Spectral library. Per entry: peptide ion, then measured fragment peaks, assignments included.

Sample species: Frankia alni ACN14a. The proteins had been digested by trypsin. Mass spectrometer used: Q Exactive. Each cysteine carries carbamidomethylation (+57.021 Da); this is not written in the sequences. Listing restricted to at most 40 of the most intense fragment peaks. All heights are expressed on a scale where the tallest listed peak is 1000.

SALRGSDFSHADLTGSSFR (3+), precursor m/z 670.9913
<peaks>
'155.081' '176'
'175.119' '688' y1
'183.076' '171'
'200.103' '694'
'201.123' '175'
'271.177' '358'
'432.241' '395'
'480.770' '250'
'515.759' '393'
'520.748' '217' b10-H2O²⁺
'521.774' '318'
'522.304' '288'
'523.322' '194'
'529.753' '390' b10²⁺
'545.769' '341' y10²⁺
'553.273' '381' y5
'565.273' '273' b11²⁺
'565.768' '170'
'622.787' '909' b12²⁺
'654.322' '657' y6
'664.988' '221' precursor-H2O³⁺
'665.324' '298' precursor-NH3³⁺
'679.328' '196' b13²⁺
'687.344' '711' b7
'729.434' '206'
'730.434' '255'
'766.423' '301'
'767.411' '698' y7
'834.412' '261' b8
'836.435' '231'
'863.477' '299'
'882.430' '928' y8
'893.442' '165'
'903.434' '373' b9-H2O
'921.443' '956' b9
'953.471' '1000' y9
'1026.593' '203'
'1027.600' '772'
'1042.546' '882'
'1141.644' '308'
</peaks>
Confidence in the match: 0.99

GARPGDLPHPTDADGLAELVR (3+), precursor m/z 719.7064
<peaks>
'171.113' '83' internal GL
'175.119' '222' y1
'199.108' '87' internal PT
'217.134' '131'
'235.119' '95' internal PH
'245.129' '87'
'322.187' '210'
'382.706' '172' b8²⁺
'437.239' '237'
'451.237' '252' b9²⁺
'502.252' '141'
'554.269' '496' b6
'556.778' '121'
'587.358' '105' y5
'607.799' '99' b12²⁺
'619.318' '114'
'628.327' '1000'
'635.318' '85'
'646.330' '105'
'663.855' '113'
'667.353' '439' b7
'673.344' '88'
'700.834' '89' b14²⁺
'701.341' '90' b14²⁺ isotope
'713.707' '242' precursor-H2O³⁺
'734.393' '94'
'757.457' '305' y7
'764.408' '84' b8
'802.429' '100' y15²⁺
'847.472' '157'
'872.487' '167' y8
'873.473' '272' a9
'901.465' '661' b9
'943.523' '215' y9
'962.499' '337'
'1058.548' '286' y10
'1061.565' '170'
'1118.588' '742'
'1159.594' '235' y11
'1256.650' '624' y12
</peaks>
Confidence in the match: 0.99

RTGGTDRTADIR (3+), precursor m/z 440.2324
<peaks>
'112.087' '44' R-NH3 immonium
'129.103' '26'
'143.118' '183'
'157.109' '85' y1-H2O
'158.092' '48' b3²⁺
'175.119' '258' y1
'215.420' '53'
'254.957' '28'
'269.895' '90'
'271.178' '28' y2-NH3
'288.167' '38'
'288.203' '1000' y2
'322.855' '41'
'324.982' '36'
'325.985' '151'
'326.978' '393'
'340.865' '35'
'345.871' '134'
'350.191' '26'
'366.215' '26' y6²⁺
'367.873' '303'
'372.691' '37' b7²⁺
'383.719' '26'
'397.220' '36'
'403.230' '34' y3
'413.218' '33'
'423.226' '27'
'431.753' '42'
'432.248' '89'
'444.225' '29'
'466.253' '279'
'471.737' '27'
'480.253' '83'
'494.235' '31'
'507.736' '105' b10-NH3²⁺
'516.248' '913' b10²⁺
'581.794' '28' y11²⁺
'588.271' '40' b6
'593.313' '26'
'724.416' '26'
</peaks>
Confidence in the match: 0.99

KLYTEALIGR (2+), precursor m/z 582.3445
<peaks>
'84.081' '507' K-NH3 immonium
'86.097' '252' L/I immonium
'101.108' '93' a1
'102.055' '42' E immonium
'110.072' '103'
'112.087' '48' R-NH3 immonium
'114.043' '95'
'120.081' '71'
'129.102' '1000'
'136.076' '81' Y immonium
'155.082' '63'
'169.097' '46'
'175.119' '194' y1
'197.165' '103'
'224.176' '58' b2-H2O
'225.160' '69' b2-NH3
'232.140' '73' y2
'242.186' '88' b2
'247.144' '67'
'265.119' '68' internal YT
'319.171' '60'
'345.225' '48' y3
'387.238' '51' b3-H2O
'405.249' '46' b3
'458.305' '47' y4
'470.271' '79'
'476.221' '241'
'529.346' '151' y5
'568.261' '46'
'573.335' '57' precursor-H2O²⁺
'573.836' '67' precursor-H2O²⁺ isotope
'641.381' '45'
'658.388' '121' y6
'759.438' '333' y7
'771.420' '41'
'797.361' '64'
'854.383' '179'
'922.500' '721' y8
'951.438' '65'
'1035.585' '344' y9
</peaks>
Confidence in the match: 0.99

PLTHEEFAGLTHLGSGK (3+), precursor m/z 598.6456
<peaks>
'129.103' '152' y1-H2O
'167.093' '71'
'175.119' '181'
'183.149' '243' a2
'195.088' '77'
'211.144' '117' b2
'239.114' '151'
'253.093' '173'
'299.668' '139' y6²⁺
'310.115' '106'
'348.188' '179' y4
'350.191' '96' y7²⁺
'354.172' '156' b6²⁺
'387.271' '382'
'413.707' '87'
'427.706' '86' b7²⁺
'461.272' '182' y5
'468.266' '94'
'482.267' '86'
'539.777' '357'
'541.290' '119'
'559.302' '179'
'582.326' '75'
'618.335' '79'
'664.344' '69'
'699.378' '223' y7
'707.336' '95' b6
'715.390' '1000'
'741.447' '97'
'741.875' '69' y14²⁺
'769.440' '151'
'792.397' '72' y15²⁺
'798.465' '74'
'826.460' '441'
'830.415' '188'
'854.414' '74'
'869.479' '211' y9
'940.515' '102' y10
'982.461' '133' b9
'1095.546' '87' b10
</peaks>
Confidence in the match: 0.99

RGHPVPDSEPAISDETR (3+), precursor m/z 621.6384
<peaks>
'129.102' '440'
'141.102' '136' internal PA-CO
'169.097' '201' internal PA
'175.119' '117' y1
'203.066' '146' internal DS
'213.087' '197' internal PD
'260.161' '587'
'274.158' '101' b5²⁺
'276.167' '149' y2
'300.119' '158' internal PDS
'351.189' '330' b3
'405.209' '144' y3
'411.151' '134'
'429.162' '203' internal PDSE
'444.725' '345' y8²⁺
'482.238' '164'
'488.237' '97' b9²⁺
'519.316' '479' a5
'547.310' '979' b5
'557.736' '154'
'597.263' '257'
'607.268' '435' y5
'612.777' '142'
'613.273' '215'
'698.314' '138'
'710.351' '113'
'720.352' '315' y6
'759.388' '116' b7
'791.390' '241' y7
'812.354' '199'
'817.400' '95'
'888.443' '1000' y8
'912.409' '127'
'927.381' '200'
'947.474' '187' a9
'975.465' '339' b9
'1027.436' '126'
'1104.518' '150' y10
'1114.461' '259'
'1316.600' '197' y12
</peaks>
Confidence in the match: 0.99